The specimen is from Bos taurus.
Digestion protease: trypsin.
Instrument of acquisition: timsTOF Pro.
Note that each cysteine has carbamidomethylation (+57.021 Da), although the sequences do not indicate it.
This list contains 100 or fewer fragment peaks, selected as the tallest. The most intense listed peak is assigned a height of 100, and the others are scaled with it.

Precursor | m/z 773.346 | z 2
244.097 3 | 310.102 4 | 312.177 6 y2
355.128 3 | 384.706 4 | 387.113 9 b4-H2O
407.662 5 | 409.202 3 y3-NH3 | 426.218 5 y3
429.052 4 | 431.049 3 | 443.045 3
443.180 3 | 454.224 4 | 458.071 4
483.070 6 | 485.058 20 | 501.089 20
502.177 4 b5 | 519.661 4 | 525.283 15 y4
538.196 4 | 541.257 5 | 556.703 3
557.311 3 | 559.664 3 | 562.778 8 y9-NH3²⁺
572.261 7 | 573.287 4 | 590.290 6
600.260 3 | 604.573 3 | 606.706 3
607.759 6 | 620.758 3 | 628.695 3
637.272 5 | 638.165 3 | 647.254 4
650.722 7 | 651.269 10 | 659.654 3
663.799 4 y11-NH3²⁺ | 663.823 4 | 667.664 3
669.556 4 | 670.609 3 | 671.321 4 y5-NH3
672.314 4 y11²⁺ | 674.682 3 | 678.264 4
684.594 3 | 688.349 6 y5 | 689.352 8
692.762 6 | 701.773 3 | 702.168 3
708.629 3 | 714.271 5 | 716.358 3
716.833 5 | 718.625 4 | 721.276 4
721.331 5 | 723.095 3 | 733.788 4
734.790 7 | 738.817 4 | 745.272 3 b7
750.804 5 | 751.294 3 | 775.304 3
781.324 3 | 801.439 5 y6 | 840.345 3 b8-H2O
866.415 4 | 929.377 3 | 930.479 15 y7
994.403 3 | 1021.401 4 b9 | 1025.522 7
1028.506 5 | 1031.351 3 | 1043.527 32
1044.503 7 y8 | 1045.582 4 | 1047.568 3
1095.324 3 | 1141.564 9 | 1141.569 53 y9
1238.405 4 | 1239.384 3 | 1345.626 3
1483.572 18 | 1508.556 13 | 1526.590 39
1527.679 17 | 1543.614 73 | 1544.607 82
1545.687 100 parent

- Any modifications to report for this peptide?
  No reportable modification.

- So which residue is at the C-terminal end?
  Arginine (R)

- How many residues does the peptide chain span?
  Its length is 13 residues.

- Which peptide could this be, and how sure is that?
  1. DSSDPNELYVNHR (0.99)

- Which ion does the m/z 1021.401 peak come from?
  m/z 1021.401 is due to b9, that is, the first 9 residues (DSSDPNELY), charge 1+.